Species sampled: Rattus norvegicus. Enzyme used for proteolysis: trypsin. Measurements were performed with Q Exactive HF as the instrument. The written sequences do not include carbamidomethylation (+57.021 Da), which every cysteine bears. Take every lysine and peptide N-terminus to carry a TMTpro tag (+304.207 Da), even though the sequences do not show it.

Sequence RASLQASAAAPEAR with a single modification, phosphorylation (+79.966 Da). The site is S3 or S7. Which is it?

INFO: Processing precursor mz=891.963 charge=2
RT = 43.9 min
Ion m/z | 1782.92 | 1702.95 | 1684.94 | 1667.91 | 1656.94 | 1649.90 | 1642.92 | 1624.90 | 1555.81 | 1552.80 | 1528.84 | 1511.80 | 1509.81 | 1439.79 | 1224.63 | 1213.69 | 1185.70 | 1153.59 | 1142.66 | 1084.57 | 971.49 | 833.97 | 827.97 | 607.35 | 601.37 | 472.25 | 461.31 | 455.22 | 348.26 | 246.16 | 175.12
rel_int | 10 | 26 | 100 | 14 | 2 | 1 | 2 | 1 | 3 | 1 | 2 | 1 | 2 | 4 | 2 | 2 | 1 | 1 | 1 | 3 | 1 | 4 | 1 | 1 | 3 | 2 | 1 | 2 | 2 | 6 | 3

With the modification on S3 there is a fit to y10 at 971.49 and y11 at 1084.57; with it on S7 there is not. Site = S3; peptide = RAS[Phospho]LQASAAAPEAR.

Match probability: 99%
Fragment assignments: 175.12 [y1] | 246.16 [y2] | 472.25 [y4] | 971.49 [y10] | 1084.57 [y11] | 461.31 [b1] | 455.22 [y4-17] | 1153.59 [y12-98] | 1224.63 [y13-98] | 601.37 [b3-98] | 1142.66 [b9-98] | 1213.69 [b10-98] | 607.35 [b10-98^2] | 1439.79 [b12-98] | 1782.92 [precursor]